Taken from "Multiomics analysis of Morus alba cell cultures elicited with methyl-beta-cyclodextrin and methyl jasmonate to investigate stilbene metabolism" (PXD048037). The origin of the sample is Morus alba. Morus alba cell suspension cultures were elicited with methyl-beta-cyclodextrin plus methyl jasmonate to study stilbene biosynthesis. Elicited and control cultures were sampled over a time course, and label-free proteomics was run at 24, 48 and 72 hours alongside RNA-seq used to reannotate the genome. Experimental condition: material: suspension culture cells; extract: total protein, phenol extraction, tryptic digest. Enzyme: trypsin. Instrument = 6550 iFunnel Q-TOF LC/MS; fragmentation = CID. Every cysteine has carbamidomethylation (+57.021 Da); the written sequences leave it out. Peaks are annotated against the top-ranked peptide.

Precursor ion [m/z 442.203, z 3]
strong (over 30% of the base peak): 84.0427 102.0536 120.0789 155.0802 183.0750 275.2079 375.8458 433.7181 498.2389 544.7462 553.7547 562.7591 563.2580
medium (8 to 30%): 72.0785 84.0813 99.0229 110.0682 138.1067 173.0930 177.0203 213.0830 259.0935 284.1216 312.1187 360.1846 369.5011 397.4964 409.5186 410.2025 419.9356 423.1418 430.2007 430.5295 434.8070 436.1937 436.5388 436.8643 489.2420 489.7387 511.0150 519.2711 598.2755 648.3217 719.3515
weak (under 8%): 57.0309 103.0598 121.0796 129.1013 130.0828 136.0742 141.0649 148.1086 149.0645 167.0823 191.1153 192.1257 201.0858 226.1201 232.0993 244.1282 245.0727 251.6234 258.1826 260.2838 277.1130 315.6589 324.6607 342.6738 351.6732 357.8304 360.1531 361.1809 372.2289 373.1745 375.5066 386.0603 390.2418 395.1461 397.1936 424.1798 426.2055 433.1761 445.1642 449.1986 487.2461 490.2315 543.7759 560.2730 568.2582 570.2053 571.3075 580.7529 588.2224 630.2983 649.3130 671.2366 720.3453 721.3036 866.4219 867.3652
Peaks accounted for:
* 84.0813 = imm. K-NH3
* 102.0536 = a1
* 120.0789 = imm. F
* 129.1013 = y1-H2O
* 138.1067 = y2++
* 173.0930 = a2
* 183.0750 = b2-H2O
* 201.0858 = b2
* 244.1282 = int DK
* 258.1826 = y2-NH3
* 259.0935 = int EE
* 275.2079 = y2
* 312.1187 = b3-H2O
* 315.6589 = y5-H2O++
* 324.6607 = y5++
* 351.6732 = y6-NH3++
* 360.1846 = y6++
* 372.2289 = y3-H2O
* 375.5066 = y9+++
* 390.2418 = y3
* 433.7181 = y7++
* 436.1937 = precursor-H2O+++
* 489.2420 = y8-H2O++
* 498.2389 = y8++
* 519.2711 = y4
* 553.7547 = y9-H2O++
* 562.7591 = y9++
* 563.2580 = y9++ isotope
* 588.2224 = b5-H2O
* 598.2755 = y10++
* 630.2983 = y5-H2O
* 648.3217 = y5
* 719.3515 = y6
* 866.4219 = y7
ID: EAEEFAEEDKK (99%)
Mods: none; Monoisotopic mass: 1323.5830 Da; Backbone bonds with an ion: 9 of 10; Order not fixed by the main ion series: none